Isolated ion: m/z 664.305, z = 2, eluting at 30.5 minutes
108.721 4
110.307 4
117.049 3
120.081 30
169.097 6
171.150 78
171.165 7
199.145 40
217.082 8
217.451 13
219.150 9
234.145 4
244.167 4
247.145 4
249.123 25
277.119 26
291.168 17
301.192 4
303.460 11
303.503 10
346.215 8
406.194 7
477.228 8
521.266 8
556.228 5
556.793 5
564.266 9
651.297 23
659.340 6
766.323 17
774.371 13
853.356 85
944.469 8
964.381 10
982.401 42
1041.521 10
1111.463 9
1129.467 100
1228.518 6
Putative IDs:
1. VVFESDSSADGSK (firm)
Formula: C55H86N14O24 | Matched intensity: 82% | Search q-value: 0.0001 | Protein: Cytoplasmic aconitate hydratase (Irp-1A, Q9NFX3) | Taxon: Drosophila melanogaster
Peak assignments:
108.721 4 none
110.307 4 none
117.049 3 none
120.081 30 imm(F)
169.097 6 none
171.150 78 a2
171.165 7 none
199.145 40 b2
217.082 8 int ES
217.451 13 none
219.150 9 int VF-CO
234.145 4 y2
244.167 4 none
247.145 4 int VF
249.123 25 int FE-CO
277.119 26 int FE
291.168 17 y3
301.192 4 none
303.460 11 none
303.503 10 none
346.215 8 b3
406.194 7 y4
477.228 8 y5
521.266 8 none
556.228 5 y11-H2O++
556.793 5 none
564.266 9 y6
651.297 23 y7
659.340 6 none
766.323 17 y8
774.371 13 none
853.356 85 y9
944.469 8 none
964.381 10 y10-H2O
982.401 42 y10
1041.521 10 none
1111.463 9 y11-H2O
1129.467 100 y11
1228.518 6 none

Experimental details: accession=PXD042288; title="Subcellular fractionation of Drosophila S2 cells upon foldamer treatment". The material is from Drosophila melanogaster. Sample conditions: material: cultured cells; medium: Schneider's Drosophila medium; time: 48 h. Cleaved with trypsin. The peptide ions were fragmented by HCD; the mass spectrometer was Q Exactive HF.